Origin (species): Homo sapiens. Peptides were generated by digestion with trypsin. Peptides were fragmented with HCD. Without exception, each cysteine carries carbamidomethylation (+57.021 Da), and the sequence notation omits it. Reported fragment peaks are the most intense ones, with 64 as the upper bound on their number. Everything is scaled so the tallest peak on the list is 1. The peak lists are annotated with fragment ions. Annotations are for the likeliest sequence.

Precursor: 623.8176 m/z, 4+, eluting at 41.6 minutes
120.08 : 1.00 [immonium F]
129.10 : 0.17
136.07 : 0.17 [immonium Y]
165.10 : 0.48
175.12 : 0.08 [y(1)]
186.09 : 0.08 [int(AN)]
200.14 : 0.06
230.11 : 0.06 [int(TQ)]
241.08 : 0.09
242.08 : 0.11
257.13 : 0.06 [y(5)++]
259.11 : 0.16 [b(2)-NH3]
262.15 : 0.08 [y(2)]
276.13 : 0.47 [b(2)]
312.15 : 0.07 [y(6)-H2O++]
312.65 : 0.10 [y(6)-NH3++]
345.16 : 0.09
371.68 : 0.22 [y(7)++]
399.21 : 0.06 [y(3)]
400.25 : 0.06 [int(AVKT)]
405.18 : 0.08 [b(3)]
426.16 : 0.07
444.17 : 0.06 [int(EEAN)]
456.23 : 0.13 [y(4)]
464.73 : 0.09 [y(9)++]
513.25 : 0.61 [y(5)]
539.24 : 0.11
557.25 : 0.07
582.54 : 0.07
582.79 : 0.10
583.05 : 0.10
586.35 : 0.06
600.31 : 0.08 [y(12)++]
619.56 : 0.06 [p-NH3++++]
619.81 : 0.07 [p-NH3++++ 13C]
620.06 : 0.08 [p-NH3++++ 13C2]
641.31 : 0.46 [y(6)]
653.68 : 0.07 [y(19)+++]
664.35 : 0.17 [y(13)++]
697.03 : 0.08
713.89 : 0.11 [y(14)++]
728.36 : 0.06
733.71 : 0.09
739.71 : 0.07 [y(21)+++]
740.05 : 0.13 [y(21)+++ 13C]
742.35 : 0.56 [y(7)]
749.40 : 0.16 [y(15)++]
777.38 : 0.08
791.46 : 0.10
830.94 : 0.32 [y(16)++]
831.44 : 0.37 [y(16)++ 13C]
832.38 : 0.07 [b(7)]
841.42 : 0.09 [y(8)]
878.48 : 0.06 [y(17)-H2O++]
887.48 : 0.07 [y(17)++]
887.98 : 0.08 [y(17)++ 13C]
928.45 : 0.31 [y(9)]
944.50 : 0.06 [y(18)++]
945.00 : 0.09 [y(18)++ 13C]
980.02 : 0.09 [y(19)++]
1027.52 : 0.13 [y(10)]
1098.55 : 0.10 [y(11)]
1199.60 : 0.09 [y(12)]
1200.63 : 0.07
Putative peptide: FQEEANIYAVKTAVSVTQGGHSR
Posterior probability: 99%
Formula: C108H170N32O36
Calculated monoisotopic mass: 2491.2455 Da
Precursor mass error: -1.7 ppm
Intensity explained: 79%
Bonds covered: 21 of 22
From protein: Pre-B-cell leukemia transcription factor 2 (PBX2, P40425)
Measured neutral mass: 2491.241 Da